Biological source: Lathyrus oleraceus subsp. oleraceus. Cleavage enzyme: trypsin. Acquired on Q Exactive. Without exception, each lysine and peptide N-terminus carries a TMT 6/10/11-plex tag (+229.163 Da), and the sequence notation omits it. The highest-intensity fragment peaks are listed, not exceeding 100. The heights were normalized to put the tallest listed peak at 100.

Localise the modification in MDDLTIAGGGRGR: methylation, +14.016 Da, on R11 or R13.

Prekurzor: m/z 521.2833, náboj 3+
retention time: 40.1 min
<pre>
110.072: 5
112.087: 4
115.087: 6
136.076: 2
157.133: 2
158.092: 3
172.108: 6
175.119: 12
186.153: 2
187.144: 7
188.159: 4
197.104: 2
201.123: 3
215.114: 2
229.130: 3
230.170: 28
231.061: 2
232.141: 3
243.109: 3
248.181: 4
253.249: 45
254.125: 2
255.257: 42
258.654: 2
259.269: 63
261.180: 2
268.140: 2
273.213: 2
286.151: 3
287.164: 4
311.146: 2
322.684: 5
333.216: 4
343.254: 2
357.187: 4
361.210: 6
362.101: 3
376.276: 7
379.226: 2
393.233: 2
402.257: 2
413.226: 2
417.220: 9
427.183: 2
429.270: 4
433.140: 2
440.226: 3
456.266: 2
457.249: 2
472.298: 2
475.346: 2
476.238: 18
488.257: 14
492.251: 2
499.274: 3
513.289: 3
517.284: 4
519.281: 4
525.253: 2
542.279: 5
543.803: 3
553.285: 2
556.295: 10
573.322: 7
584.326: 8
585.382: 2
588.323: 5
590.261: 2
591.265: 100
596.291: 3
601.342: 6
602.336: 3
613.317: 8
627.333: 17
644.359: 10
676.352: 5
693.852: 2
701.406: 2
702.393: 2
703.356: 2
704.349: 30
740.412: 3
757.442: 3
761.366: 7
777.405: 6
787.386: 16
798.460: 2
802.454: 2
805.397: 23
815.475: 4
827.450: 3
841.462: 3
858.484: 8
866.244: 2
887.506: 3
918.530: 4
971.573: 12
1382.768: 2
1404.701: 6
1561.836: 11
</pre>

When tested against y1 at 175.119 and y2 at 232.141, the placement at R11 holds and the placement at R13 does not. The modification is on R11: MDDLTIAGGGR(me)GR.

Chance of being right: 90%
Peak assignments:
591.265  b3
704.349  b4
230.170  tag ion
805.397  b5
476.238  b2
627.333  y7-17
787.386  b5-18
971.573  y10
175.119  y1
1561.836  p
644.359  y7
556.295  y6-17
858.484  y9
573.322  y6
361.210  b1
777.405  a5
322.684  y7(2+)
676.352  a4
333.216  a1
112.087  Imm-R-17
287.164  y6(2+)
243.109  internal-AGGG
543.803  y11(2+)
757.442  y8
158.092  y1-17
740.412  y8-17
499.274  y5-17
841.462  y9-17
232.141  y2
231.061  internal-DD
402.257  y3
379.226  y8(2+)
258.654  y5(2+)
215.114  y2-17